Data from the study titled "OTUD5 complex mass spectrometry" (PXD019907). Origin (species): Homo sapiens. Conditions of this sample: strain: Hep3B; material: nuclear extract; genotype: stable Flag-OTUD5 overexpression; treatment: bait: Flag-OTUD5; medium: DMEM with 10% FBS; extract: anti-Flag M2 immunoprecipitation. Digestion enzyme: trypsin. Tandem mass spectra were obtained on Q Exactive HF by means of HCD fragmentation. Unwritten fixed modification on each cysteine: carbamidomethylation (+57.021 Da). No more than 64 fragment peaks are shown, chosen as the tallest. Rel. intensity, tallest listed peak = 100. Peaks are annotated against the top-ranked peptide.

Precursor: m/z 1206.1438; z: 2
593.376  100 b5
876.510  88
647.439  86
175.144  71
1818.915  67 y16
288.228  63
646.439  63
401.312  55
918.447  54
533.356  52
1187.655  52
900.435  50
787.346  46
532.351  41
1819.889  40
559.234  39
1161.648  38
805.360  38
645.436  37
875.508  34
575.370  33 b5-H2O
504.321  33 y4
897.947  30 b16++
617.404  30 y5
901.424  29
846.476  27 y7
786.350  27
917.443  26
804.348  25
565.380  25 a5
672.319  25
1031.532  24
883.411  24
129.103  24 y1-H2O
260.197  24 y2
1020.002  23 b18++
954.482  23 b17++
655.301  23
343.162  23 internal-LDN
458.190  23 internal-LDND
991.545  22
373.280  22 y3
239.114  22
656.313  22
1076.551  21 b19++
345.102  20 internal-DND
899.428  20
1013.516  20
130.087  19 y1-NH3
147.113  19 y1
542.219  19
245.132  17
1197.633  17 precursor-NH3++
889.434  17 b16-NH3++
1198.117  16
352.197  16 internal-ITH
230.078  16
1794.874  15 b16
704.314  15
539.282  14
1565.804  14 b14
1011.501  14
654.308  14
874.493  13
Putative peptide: KIITHPNFNGNTLDNDIMLIK
P(correct): 0.90
Runners-up: none in contention
Modified residues: none
Formula: C107H175N29O32S
Theoretical neutral mass: 2410.2679 Da
Explained intensity: 32%
Bond coverage: 7 of 20
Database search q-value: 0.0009
Measured neutral mass: 2410.273 Da